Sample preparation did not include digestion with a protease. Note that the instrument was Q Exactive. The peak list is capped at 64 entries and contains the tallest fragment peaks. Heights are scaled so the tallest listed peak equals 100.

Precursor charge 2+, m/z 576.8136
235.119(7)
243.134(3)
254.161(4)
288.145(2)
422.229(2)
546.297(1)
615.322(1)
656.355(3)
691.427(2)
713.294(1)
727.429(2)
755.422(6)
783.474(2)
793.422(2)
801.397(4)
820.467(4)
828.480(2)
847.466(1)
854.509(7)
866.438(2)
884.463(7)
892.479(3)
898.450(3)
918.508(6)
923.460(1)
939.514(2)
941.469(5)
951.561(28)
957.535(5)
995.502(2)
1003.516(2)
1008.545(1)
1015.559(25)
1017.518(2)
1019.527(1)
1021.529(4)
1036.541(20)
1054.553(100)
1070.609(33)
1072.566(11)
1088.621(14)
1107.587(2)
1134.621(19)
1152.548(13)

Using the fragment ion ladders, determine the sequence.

Charge 2+ and m/z 576.8136 put the neutral mass of the precursor at 1151.613 Da.

From a start of water plus a proton (19.018), the y ions read from the C-terminal end:
y(n) 847.466: +828.448 = a stretch of undetermined residues
y(n) 918.508: +71.042 = A
y(n) 1015.559: +97.051 = P
The whole peptide (MH+) lies 137.06 above the last y ion, matching H

With a proton (1.007) as the starting point, the b ladder from the N-terminus reads:
b2 235.119: +234.112 = perhaps A + Y, or F + S, or H + P (order unknown)
b(n) 793.422: +558.303 = a stretch of undetermined residues
b(n) 892.479: +99.057 = V
b(n) 1021.529: +129.050 = E
What remains between the final b ion and the whole peptide (MH+, less water)? 113.08 = L/I

Given the precursor mass, the b ion at 793.422 and the y ion at 847.466 break bonds that are 487.26 apart: a stretch of undetermined residues

So far the sequence reads HPA[487.26]VEL, with masses in place of the unread parts. L is written for L/I.

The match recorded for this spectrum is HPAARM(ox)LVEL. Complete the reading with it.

487.26: ARM(ox)L, 487.258 by calculation
Its calculated mass is 1151.612 Da, and the precursor gives 1151.613.

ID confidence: near certain, 99%
Peak labels: y9-CH4SO+ 951.56, y9+ 1015.56, b2+ 235.12, y8-CH4SO+ 854.51, y8+ 918.51, b9+ 1021.53, b8+ 892.48, y2-H2O+ 243.13, b9-H2O+ 1003.52, y7-CH4SO+ 783.47, b3-H2O+ 288.15, b8-CH4SO+ 828.48, b7+ 793.42, y7+ 847.47